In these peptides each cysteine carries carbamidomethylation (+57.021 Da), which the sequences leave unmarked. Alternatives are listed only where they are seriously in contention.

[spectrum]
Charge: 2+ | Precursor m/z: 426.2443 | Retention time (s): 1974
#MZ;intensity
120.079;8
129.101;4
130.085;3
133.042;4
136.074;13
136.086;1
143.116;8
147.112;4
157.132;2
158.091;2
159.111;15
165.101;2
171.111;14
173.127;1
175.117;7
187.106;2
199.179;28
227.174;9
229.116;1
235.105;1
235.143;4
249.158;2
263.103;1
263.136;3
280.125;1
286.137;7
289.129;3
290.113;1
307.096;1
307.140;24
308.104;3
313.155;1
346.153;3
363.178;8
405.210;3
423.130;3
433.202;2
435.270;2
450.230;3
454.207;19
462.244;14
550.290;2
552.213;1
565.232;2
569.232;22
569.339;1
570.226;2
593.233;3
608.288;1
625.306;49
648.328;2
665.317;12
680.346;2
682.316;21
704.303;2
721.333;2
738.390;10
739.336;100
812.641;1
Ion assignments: 175.117 y1, 363.178 y3, 462.244 y4, 625.306 y5, 313.155 y5²⁺, 738.390 y6, 227.174 b2, 158.091 y1-NH3, 346.153 y3-NH3, 608.288 y5-NH3, 199.179 a2, 136.074 immonium Y
Potential peptides:
  LLYVMGR (0.95)
Bonds covered: 5 of 6 | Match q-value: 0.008 | Order taken from the database: M5-G6
Looks chimeric with: IGLDFCK, 2+, precursor 426.72. Ions: 147.112 y1, 171.111 b2, 307.140 y2, 454.207 y3, 569.232 y4, 682.316 y5, 739.336 y6

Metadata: Protease used: trypsin. MS instrument: Orbitrap Exploris 480 | fragmentation: HCD.